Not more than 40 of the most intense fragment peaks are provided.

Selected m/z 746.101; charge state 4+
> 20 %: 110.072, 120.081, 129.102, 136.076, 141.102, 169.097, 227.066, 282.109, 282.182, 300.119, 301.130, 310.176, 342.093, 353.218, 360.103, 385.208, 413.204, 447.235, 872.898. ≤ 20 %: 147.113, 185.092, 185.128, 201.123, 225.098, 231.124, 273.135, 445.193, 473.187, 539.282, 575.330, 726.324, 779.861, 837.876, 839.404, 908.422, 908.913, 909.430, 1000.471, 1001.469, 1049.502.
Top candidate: EDDLPSDLPALAADFAEDKEIC[+47.9847]KHYK - low
Neutral mass: 2980.375 Da
Marked peaks: 110.072: Imm-H, 120.081: Imm-F, 129.102: y1-H2O, 136.076: Imm-Y, 141.102: internal PA-CO, 147.113: y1, 169.097: internal PA, 185.092: internal PS, 185.128: internal AL, 227.066: b2-H2O, 273.135: internal HY-CO, 282.109: internal PSD-H2O, 282.182: internal LPA, 300.119: internal PSD, 301.130: internal HY, 310.176: y2, 342.093: b3-H2O, 353.218: internal PALA, 360.103: b3, 413.204: internal DLPS, 445.193: a4, 447.235: y3, 473.187: b4, 539.282: internal PALAAD, 575.330: y4, 726.324: y5, 779.861: y12(2+), 839.404: y6, 872.898: y14(2+), 908.422: y15(2+), 1000.471: y17(2+)

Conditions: Taxonomy: Equus caballus. The sample: material: synovial fluid; extract: native (no depletion). Digested with trypsin. Note that the instrument was Q Exactive.